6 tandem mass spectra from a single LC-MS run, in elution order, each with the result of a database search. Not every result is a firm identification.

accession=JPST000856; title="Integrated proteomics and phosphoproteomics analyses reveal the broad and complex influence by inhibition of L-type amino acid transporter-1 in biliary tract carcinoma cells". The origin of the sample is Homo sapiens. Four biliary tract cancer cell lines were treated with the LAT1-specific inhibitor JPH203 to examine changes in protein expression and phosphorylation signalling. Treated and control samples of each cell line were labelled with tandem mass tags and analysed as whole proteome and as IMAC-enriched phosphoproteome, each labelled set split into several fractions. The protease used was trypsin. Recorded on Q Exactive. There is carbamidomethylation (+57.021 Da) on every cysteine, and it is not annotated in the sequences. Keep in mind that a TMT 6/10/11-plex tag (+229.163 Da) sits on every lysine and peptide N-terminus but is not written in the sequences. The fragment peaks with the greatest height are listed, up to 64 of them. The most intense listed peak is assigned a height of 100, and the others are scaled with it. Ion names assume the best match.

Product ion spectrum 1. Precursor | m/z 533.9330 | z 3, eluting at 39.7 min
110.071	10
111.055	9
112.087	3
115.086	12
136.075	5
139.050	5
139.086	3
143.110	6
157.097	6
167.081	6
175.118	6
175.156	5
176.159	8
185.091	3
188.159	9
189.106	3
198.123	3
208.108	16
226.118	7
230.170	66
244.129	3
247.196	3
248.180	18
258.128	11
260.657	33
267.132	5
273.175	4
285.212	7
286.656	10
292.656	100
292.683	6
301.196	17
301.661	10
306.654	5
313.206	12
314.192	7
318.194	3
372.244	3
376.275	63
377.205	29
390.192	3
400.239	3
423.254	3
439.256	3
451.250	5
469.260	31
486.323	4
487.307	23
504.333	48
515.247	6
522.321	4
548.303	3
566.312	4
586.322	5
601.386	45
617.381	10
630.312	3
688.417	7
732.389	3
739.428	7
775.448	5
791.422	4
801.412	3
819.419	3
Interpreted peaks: y(1)+ +K = 376.275, y(2)+ +Q = 504.333, y(3)+ +P = 601.386, y(3)++ = 301.196, y(4)+ +S = 688.417, y(5)+ +S = 775.448, b(1)+ +M[+15.9949] = 377.205, y(2)-H2O+ = 486.323, y(2)-NH3+ = 487.307, y(3)-NH3++ = 292.683, b(2)-CH4SO+ = 400.239, b(4)-H3PO4+ = 630.312, tag ion = 230.170
Top hit: M[+15.9949]SS[+79.9663]PPSSPQK (0.80); else M[+15.9949]S[+79.9663]SPPSSPQK (0.15)
Localization is not certain.
Measured neutral mass: 1598.777 Da

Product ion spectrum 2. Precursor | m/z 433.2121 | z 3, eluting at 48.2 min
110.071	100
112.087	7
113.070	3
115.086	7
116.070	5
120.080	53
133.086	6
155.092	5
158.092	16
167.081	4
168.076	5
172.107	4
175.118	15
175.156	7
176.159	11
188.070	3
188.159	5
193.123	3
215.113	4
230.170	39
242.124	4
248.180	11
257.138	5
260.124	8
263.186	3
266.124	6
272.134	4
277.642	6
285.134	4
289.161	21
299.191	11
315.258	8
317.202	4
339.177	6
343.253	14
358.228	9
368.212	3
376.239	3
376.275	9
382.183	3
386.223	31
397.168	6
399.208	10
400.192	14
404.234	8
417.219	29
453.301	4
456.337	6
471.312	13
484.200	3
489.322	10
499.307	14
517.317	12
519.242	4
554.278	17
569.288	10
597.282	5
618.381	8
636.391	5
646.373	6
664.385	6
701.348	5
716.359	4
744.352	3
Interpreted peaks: y(1)+ +R = 175.118, y(3)+ +GG = 289.161, y(4)+ +Q = 417.219, y(5)+ +H = 554.278, y(5)++ = 277.642, y(6)+ +F = 701.348, b(1)+ +S = 317.202, b(2)+ +S[+79.9663] = 484.200, b(3)+ +L = 597.282, b(4)+ +F = 744.352, y(1)-NH3+ = 158.092, y(2)-NH3+ = 215.113, y(3)-NH3+ = 272.134, y(4)-NH3+ = 400.192, y(7)-NH3++ = 399.208, b(2)-H3PO4+ = 386.223, b(3)-H3PO4+ = 499.307, b(4)-H3PO4+ = 646.373, a(3)+ = 569.288, a(4)+ = 716.359, internal-FH-CO = 257.138, internal-HQ = 266.124, internal-FH = 285.134, H immonium = 110.071, R-NH3 immonium = 112.087, F immonium = 120.080, tag ion = 230.170
Top hit: SS[+79.9663]LFHQGGR (0.70); else S[+79.9663]SLFHQGGR (0.25)
Localization is not certain.
Measured neutral mass: 1296.614 Da

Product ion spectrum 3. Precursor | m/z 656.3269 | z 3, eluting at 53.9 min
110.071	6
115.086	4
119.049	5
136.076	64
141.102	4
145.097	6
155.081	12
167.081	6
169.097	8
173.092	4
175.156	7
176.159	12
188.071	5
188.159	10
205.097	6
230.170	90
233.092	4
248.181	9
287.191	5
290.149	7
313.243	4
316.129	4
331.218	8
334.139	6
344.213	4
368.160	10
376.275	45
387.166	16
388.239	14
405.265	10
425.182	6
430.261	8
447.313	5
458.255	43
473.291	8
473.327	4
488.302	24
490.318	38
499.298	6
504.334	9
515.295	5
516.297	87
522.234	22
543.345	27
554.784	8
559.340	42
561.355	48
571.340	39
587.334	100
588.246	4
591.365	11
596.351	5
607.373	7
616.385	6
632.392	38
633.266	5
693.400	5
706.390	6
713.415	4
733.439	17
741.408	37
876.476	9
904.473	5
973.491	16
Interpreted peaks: y(1)+ +K = 376.275, y(2)+ +N = 490.318, y(3)+ +A = 561.355, y(4)+ +A = 632.392, y(5)+ +T = 733.439, b(1)+ +T = 331.218, b(2)+ +G = 388.239, b(3)+ +Q = 516.297, b(4)+ +A = 587.334, b(6)+ +PG = 741.408, b(7)+ +Y = 904.473, y(2)-NH3+ = 473.291, y(3)-H2O+ = 543.345, b(8)-H3PO4+ = 973.491, a(3)+ = 488.302, a(4)+ = 559.340, a(6)+ = 713.415, a(7)+ = 876.476, internal-AP-CO = 141.102, internal-TA-CO = 145.097, internal-PG = 155.081, internal-AP = 169.097, internal-TA = 173.092, Y immonium = 136.076, tag ion = 230.170
Top hit: TGQAPGYS[+79.9663]YTAANK (0.85); else TGQAPGYSY[+79.9663]TAANK (0.10)
Localization is not certain.
Formula: C78[13C]8H134N19[15N]2O29P
Share of listed intensity explained: 69%
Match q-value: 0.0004
Measured neutral mass: 1965.959 Da

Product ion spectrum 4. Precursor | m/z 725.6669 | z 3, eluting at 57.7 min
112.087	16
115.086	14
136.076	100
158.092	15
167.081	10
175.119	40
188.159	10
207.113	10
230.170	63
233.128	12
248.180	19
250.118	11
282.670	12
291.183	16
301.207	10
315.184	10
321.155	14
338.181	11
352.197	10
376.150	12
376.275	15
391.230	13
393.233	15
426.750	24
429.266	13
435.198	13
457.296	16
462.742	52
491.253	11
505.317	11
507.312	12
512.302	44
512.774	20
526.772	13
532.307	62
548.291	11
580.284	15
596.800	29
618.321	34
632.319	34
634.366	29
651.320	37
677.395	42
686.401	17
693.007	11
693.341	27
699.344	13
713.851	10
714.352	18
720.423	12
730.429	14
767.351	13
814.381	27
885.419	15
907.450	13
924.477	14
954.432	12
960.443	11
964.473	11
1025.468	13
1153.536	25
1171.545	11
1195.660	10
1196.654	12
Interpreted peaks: y(1)+ +R = 175.119, y(2)+ +Y = 338.181, y(4)+ +QN = 580.284, y(5)+ +A = 651.320, y(6)+ +Y = 814.381, y(7)+ +A = 885.419, b(1)+ +Y = 393.233, b(5)+ = 924.477, b(5)++ = 462.742, b(6)++ +G = 491.253, b(7)++ +A = 526.772, y(1)-NH3+ = 158.092, y(2)-NH3+ = 321.155, y(3)-NH3+ = 435.198, y(8)-H3PO4+ = 954.432, y(9)-H3PO4+ = 1025.468, y(11)-H3PO4+ = 1153.536, b(2)-NH3+ = 532.307, b(3)-NH3++ = 315.184, b(5)-NH3+ = 907.450, b(6)-NH3+ = 964.473, b(9)-H3PO4++ = 596.800, b(10)-H3PO4++ = 632.319, b(11)-H3PO4++ = 713.851, prec-H3PO4+++ = 693.007, internal-PYD = 376.150, R-NH3 immonium = 112.087, Y immonium = 136.076, tag ion = 230.170, b(11)-H3PO4++ isotope = 714.352
Top hit: YRPYDGAAS[+79.9663]AYAQNYR (0.99)
Formula: C91[13C]4H137N25[15N]O31P
Share of listed intensity explained: 57%
Measured neutral mass: 2173.979 Da

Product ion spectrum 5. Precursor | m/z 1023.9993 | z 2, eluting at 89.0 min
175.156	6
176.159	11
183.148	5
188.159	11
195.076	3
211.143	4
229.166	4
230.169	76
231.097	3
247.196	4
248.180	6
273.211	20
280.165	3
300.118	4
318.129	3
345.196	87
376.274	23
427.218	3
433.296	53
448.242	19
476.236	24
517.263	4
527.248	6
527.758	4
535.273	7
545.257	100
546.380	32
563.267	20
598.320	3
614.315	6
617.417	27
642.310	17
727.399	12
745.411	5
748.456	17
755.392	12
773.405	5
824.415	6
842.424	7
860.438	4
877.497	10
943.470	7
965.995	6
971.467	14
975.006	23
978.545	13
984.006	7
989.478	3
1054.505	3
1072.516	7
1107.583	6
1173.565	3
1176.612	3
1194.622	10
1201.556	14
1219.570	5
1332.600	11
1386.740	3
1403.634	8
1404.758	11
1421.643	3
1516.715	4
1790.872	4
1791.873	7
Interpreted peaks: y(1)+ +K = 376.274, y(2)+ +G = 433.296, y(3)+ +L = 546.380, y(4)+ +A = 617.417, y(5)+ +M = 748.456, y(6)+ +E = 877.497, y(7)+ +T = 978.545, y(8)+ +E = 1107.583, y(9)+ +S = 1194.622, y(11)+ +PL = 1404.758, b(1)+ +D = 345.196, b(2)+ +M = 476.236, y(9)-H2O+ = 1176.612, y(11)-H2O+ = 1386.740, b(3)-H3PO4+ = 545.257, b(4)-H3PO4+ = 642.310, b(5)-H3PO4+ = 755.392, b(6)-H3PO4+ = 842.424, b(7)-H3PO4+ = 971.467, b(8)-H3PO4+ = 1072.516, b(9)-H3PO4+ = 1201.556, b(10)-H3PO4+ = 1332.600, b(11)-H3PO4+ = 1403.634, b(12)-H3PO4+ = 1516.715, a(2)+ = 448.242, prec-H3PO4++ = 975.006, internal-PL-CO = 183.148, internal-PL = 211.143, internal-ET = 231.097, internal-SET-H2O = 300.118, internal-SET = 318.129, internal-PLSE = 427.218, tag ion = 230.169
Top hit: DMS[+79.9663]PLSETEMALGK (0.90); else DMSPLS[+79.9663]ETEMALGK (0.10)
Localization is not certain.
Formula: C78[13C]8H146N17[15N]2O31PS2
Share of listed intensity explained: 77%
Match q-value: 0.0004
Measured neutral mass: 2045.984 Da

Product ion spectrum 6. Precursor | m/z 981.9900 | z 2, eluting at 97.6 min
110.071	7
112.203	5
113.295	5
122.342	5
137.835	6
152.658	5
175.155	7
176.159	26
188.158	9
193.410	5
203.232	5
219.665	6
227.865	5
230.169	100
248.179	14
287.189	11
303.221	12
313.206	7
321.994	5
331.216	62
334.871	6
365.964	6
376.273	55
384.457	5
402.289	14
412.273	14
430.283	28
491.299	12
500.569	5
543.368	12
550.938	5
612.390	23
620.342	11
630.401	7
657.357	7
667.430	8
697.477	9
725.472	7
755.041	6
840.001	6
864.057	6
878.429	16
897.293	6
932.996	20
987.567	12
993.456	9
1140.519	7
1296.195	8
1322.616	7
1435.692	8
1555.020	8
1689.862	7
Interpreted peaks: y(1)+ +K = 376.273, y(2)+ +D = 491.299, y(3)+ +E = 620.342, y(5)+ +EE = 878.429, y(6)+ +D = 993.456, y(7)+ +F = 1140.519, b(1)+ +T = 331.216, b(2)+ +V = 430.283, b(3)+ +L = 543.368, y(9)-H3PO4+ = 1322.616, b(2)-H2O+ = 412.273, b(4)-H3PO4+ = 612.390, b(5)-H3PO4+ = 725.472, b(7)-H3PO4+ = 987.567, a(1)+ = 303.221, a(2)+ = 402.289, prec-H3PO4++ = 932.996, tag ion = 230.169
Top hit: TVLS[+79.9663]LFDEEEDK (0.99)
Formula: C78[13C]8H138N15[15N]2O32P
Share of listed intensity explained: 63%
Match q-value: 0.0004
Measured neutral mass: 1961.965 Da